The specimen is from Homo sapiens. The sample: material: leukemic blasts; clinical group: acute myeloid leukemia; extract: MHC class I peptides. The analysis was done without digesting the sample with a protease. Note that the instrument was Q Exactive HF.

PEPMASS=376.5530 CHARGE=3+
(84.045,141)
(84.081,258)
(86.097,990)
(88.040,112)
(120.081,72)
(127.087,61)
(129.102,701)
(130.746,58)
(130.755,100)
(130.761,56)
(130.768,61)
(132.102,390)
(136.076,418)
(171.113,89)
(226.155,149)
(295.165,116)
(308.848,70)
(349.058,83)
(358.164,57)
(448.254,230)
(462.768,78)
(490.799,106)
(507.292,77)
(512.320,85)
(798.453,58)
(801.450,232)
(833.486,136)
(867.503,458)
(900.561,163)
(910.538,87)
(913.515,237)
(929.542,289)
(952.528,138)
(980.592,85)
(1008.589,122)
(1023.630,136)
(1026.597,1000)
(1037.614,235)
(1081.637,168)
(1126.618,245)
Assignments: y1 +L 132.102, y2 +Y 295.165, y6 801.450, y7 +K 929.542, y8 +P 1026.597, b7 833.486, y8-H2O 1008.589, a2 171.113, internal-PK 226.155, internal-SKKY 507.292, imm. K-NH3 84.081, imm. L/I 86.097, imm. Y 136.076
Call: TPKSKKYYL
Assignment confidence: 0.99
Mods: none
Calculated mass: 1126.6386 Da
Error: -1.3 ppm
Intensity explained: 51%
Observed mass: 1126.637 Da